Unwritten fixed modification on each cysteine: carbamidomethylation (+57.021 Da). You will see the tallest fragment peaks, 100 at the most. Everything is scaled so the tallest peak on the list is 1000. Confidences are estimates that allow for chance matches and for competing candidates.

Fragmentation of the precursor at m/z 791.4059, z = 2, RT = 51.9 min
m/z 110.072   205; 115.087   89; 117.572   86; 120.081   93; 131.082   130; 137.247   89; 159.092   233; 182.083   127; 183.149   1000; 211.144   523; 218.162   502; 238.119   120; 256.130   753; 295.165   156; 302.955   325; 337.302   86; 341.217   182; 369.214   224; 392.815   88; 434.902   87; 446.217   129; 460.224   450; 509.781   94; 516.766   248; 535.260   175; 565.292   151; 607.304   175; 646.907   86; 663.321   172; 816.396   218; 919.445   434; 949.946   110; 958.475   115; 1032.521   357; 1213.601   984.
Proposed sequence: SAPLPSAAAHQQQLY
Certainty: 90%
Next best: none in contention
Modifications: none | Chemical formula: C70H108N20O22 | Theoretical neutral mass: 1580.7947 Da | Explained intensity: 40% | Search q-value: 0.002 | Protein match: Histone acetyltransferase KAT6A (KAT6A, Q92794) | Taxon: Homo sapiens | Measured neutral mass: 1580.797 Da | Specificity: one end was not made by the enzyme | Stretches of unproven order: S1-P3, P5-A7, H10-Q13
Assigned peaks:
  1213.60 y11
  256.13 b3
  369.21 b4
  816.40 y6
  110.07 immonium H
  341.22 a4
  535.26 PSAAAH internal
  607.30 y11++
  295.17 y2
  131.08 a2
  182.08 y1
  238.12 b3-H2O
  958.48 y8

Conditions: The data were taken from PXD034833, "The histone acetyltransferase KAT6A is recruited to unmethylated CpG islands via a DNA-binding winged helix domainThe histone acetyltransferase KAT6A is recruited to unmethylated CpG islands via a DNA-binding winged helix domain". The sample was obtained from Homo sapiens. Affinity purification–mass spectrometry to identify interaction partners of the histone acetyltransferase KAT6A. FLAG-HA-tagged wild-type KAT6A, a winged helix WH1 KQ-AA DNA-binding mutant and a FLAG-HA-GFP control were stably expressed in HEK293 cells and immunoprecipitated, in biological triplicates. Recorded for this sample: strain: HEK293; material: cells; extract: FLAG immunoprecipitation. Protein cleavage by trypsin. MS instrument: Q Exactive HF | fragmentation: HCD.